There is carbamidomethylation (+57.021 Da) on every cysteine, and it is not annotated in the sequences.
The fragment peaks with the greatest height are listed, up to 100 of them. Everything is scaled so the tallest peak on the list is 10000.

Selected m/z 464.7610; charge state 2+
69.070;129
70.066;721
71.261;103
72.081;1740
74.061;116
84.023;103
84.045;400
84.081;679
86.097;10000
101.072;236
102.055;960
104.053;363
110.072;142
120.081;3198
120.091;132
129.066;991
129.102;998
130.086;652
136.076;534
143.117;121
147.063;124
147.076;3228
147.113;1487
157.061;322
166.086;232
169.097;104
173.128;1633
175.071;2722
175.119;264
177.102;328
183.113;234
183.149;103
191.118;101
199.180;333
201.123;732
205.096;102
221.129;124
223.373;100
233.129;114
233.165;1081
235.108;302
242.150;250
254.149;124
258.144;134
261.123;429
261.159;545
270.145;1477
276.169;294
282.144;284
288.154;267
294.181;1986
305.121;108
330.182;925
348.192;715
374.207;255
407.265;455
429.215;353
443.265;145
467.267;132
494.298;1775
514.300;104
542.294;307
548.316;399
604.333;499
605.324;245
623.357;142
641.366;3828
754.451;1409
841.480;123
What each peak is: 147.11 = y1 | 294.18 = y2 | 407.27 = y3 | 494.30 = y4 | 641.37 = y5 | 754.45 = y6 | 841.48 = y7 | 175.07 = b2 | 288.15 = b3 | 129.10 = y1-18 | 130.09 = y1-17 | 276.17 = y2-18 | 623.36 = y5-18 | 157.06 = b2-18 | 270.15 = b3-18 | 147.08 = a2 | 173.13 = int(SI-28) | 183.11 = int(SI-18) | 201.12 = int(SI) | 233.17 = int(IF-28) | 235.11 = int(FS) | 261.16 = int(IF) | 330.18 = int(SIF-18) | 348.19 = int(SIF) | 84.08 = Imm-K-17 | 86.10 = Imm-L/I | 120.08 = Imm-F
Interpretation: SSIFSLFK 99%
PTMs: none | Molecular formula: C45H69N9O12 | Mass error: +0.9 ppm | Matched intensity: 77% | Cleavages seen: 7 of 7 | Protein's organism: Psylliodes chrysocephalus | Order not fixed by the main ion series: none

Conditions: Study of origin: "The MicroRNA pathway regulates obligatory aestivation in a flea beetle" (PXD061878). The sample analysed here came from Psylliodes chrysocephalus. Sample details: material: whole body, adult females (pool of 4). Proteolytic enzyme: trypsin. The fragmentation method was HCD, and the measurements were made on Q Exactive.